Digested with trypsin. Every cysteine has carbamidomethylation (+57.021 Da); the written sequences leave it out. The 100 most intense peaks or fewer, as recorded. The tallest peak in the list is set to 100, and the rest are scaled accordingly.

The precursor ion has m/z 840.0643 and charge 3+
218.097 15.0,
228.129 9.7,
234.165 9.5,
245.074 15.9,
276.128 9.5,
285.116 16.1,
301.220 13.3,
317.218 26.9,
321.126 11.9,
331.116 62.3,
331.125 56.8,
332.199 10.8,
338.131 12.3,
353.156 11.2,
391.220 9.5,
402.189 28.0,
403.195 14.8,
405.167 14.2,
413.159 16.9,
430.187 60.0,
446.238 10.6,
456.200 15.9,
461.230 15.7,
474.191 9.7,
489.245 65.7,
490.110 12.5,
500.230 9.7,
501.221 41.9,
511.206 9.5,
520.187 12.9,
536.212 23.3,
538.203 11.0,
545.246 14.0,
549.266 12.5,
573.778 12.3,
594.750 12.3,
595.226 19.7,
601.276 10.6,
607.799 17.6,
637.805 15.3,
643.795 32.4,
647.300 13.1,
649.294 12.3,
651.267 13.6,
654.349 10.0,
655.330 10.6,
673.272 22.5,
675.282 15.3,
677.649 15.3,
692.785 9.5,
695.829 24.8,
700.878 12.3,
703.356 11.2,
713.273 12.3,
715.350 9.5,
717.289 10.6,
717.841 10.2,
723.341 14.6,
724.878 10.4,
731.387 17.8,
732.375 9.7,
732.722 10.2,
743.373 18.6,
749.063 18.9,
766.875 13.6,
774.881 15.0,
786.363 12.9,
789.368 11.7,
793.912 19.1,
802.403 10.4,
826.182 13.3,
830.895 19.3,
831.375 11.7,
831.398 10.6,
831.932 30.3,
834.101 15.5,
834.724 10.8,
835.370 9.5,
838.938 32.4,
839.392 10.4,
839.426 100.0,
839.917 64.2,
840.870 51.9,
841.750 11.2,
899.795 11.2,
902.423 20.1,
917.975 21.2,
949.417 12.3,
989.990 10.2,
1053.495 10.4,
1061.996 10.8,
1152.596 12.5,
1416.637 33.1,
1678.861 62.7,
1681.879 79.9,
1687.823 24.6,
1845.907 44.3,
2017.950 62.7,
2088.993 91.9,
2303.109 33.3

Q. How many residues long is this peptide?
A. It has 25 residues.

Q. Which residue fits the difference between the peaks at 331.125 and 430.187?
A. The gap comes to 99.062. The residue that fits is valine (V), residue mass 99.068.

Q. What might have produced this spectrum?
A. {"TNDVAGDGTTTATVLAQAMVHEGMK": "99%"}

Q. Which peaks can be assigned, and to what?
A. 2088.993 y21+, 2017.950 y20+, 430.187 b4+, 331.125 b3+, 1845.907 y18+, 501.221 b5+, 2303.109 y23+, 1687.823 b18+, 673.272 b7+, 902.423 y8+, 793.912 y15++, 743.373 y14++, 607.799 y11++, 413.159 b4-NH3+, 713.273 b8-NH3+, 831.375 y7+, 601.276 y5+

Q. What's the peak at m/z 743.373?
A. m/z 743.373 is due to y14++, that is, the last 14 residues (ATVLAQAMVHEGMK), charge 2+.

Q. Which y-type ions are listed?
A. y5, y7, y8, y11, y14, y15, y18, y20, y21 and y23.